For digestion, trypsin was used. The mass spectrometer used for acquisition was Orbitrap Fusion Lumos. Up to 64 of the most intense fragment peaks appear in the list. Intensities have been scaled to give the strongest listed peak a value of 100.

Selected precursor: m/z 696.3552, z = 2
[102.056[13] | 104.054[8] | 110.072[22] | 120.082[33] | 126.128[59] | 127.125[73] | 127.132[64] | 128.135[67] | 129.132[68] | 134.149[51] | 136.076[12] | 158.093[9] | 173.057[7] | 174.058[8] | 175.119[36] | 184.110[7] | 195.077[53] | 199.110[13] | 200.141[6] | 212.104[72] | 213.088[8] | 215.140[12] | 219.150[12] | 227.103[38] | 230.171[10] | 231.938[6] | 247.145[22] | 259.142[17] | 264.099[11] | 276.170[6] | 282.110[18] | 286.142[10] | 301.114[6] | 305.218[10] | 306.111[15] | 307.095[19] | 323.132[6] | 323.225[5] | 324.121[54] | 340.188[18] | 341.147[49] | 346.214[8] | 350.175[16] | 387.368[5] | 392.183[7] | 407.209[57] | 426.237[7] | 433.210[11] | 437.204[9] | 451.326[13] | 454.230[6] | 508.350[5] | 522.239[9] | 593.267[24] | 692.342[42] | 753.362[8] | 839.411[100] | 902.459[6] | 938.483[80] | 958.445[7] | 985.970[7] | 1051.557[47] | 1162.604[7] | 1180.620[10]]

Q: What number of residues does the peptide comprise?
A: 12 amino acid residues.

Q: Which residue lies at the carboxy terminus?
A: The residue is arginine (R).

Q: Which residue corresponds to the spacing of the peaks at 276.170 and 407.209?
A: The observed gap, 131.039, agrees with the residue mass of methionine (M), 131.040.

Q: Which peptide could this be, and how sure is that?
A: NPEIVFVADMTR (99%)

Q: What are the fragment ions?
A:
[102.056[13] imm E | 104.054[8] imm M | 110.072[22] n/a | 120.082[33] imm F | 126.128[59] n/a | 127.125[73] n/a | 127.132[64] n/a | 128.135[67] n/a | 129.132[68] n/a | 134.149[51] n/a | 136.076[12] n/a | 158.093[9] y1-NH3 | 173.057[7] n/a | 174.058[8] n/a | 175.119[36] y1 | 184.110[7] a2 | 195.077[53] b2-NH3 | 199.110[13] internal-PE-CO | 200.141[6] n/a | 212.104[72] b2 | 213.088[8] n/a | 215.140[12] n/a | 219.150[12] internal-VF-CO | 227.103[38] internal-PE | 230.171[10] n/a | 231.938[6] n/a | 247.145[22] internal-VF | 259.142[17] y2-NH3 | 264.099[11] n/a | 276.170[6] y2 | 282.110[18] n/a | 286.142[10] internal-VAD | 301.114[6] n/a | 305.218[10] n/a | 306.111[15] n/a | 307.095[19] n/a | 323.132[6] b3-H2O | 323.225[5] n/a | 324.121[54] b3-NH3 | 340.188[18] internal-PEI | 341.147[49] b3 | 346.214[8] internal-VFV | 350.175[16] n/a | 387.368[5] n/a | 392.183[7] n/a | 407.209[57] y3 | 426.237[7] a4 | 433.210[11] internal-FVAD | 437.204[9] b4-NH3 | 451.326[13] n/a | 454.230[6] b4 | 508.350[5] n/a | 522.239[9] y4 | 593.267[24] y5 | 692.342[42] y6 | 753.362[8] n/a | 839.411[100] y7 | 902.459[6] n/a | 938.483[80] y8 | 958.445[7] n/a | 985.970[7] n/a | 1051.557[47] y9 | 1162.604[7] y10-H2O | 1180.620[10] y10]